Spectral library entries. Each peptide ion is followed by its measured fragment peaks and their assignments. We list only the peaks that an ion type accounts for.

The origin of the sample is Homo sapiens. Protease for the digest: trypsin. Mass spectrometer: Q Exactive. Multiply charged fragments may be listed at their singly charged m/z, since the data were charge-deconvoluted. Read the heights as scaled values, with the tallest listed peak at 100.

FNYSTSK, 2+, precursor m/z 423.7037
147.111/71 <y1>,
234.143/55 <y2>,
262.118/25 <b2>,
335.191/33 <y3>,
585.287/100 <y5>,
699.331/62 <y6>
Reliability: 0.98

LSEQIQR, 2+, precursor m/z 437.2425
158.092/1 <y1-NH3>,
173.128/15 <a2>,
175.119/18 <y1>,
183.112/6 <b2-H2O>,
189.086/2 <int SE-CO>,
199.071/3 <int SE-H2O>,
201.123/14 <b2>,
217.081/3 <int SE>,
286.148/3 <y2-NH3>,
303.177/10 <y2>,
312.155/4 <b3-H2O>,
416.258/15 <y3>,
458.224/2 <b4>,
527.296/3 <y4-NH3>,
544.321/30 <y4>,
673.363/52 <y5>,
742.379/18 <y6-H2O>,
760.391/100 <y6>
Reliability: 0.99